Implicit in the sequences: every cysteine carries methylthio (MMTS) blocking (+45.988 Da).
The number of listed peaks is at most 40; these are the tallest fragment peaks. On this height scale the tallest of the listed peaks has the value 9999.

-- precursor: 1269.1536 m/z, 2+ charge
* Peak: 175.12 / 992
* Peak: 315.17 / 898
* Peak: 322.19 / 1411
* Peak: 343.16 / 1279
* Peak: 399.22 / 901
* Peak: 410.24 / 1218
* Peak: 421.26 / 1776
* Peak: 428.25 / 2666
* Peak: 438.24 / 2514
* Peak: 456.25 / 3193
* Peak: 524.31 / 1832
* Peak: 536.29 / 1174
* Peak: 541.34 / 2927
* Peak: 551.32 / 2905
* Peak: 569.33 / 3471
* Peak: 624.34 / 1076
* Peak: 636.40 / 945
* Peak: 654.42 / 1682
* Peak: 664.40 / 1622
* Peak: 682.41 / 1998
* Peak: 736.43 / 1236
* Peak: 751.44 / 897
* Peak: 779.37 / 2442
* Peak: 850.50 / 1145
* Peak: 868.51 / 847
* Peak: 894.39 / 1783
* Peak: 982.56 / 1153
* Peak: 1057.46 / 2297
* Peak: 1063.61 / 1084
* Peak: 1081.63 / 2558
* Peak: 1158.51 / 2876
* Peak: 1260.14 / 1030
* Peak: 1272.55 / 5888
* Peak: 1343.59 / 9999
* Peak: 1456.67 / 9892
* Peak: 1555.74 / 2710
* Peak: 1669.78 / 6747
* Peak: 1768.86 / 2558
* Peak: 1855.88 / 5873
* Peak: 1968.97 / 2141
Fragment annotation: y1 (175.12) | y2 (322.19) | y3 (421.26) | y4 (536.29) | y6 (779.37) | y7 (894.39) | y8 (1057.46) | y9 (1158.51) | y10 (1272.55) | y11 (1343.59) | y12 (1456.67) | y13 (1555.74) | y14 (1669.78) | y15 (1768.86) | y16 (1855.88) | y17 (1968.97) | b4 (343.16) | b5 (456.25) | b6 (569.33) | b7 (682.41) | b9 (868.51) | b10 (982.56) | b11 (1081.63) | b5-H2O (438.24) | b6-H2O (551.32) | b7-H2O (664.40) | b8-H2O (751.44) | b9-H2O (850.50) | b11-H2O (1063.61) | a4 (315.17) | a5 (428.25) | a6 (541.34) | a7 (654.42) | p-H2O^2+ (1260.14) | internal-N[+0.9840]GLL (399.22)
Peptide: LGN[+0.9840]GLLLSVNVLANTYDNEDVFR, 90%
Mods: deamidation on N3
Chemical formula: C112H177N29O38
Precursor mass error: +4.6 ppm
Explained intensity: 94%
Bonds covered: 18 of 22
Source protein: Myoglobin-1 (myb-1, G3C8V8)
Protein positions: 85-107
Species: Heligmosomoides polygyrus
Precursor neutral mass: 2536.293 Da

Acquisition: Taxonomy: Heligmosomoides polygyrus bakeri. The proteins were cleaved with trypsin. The spectra were recorded on LTQ Orbitrap Elite.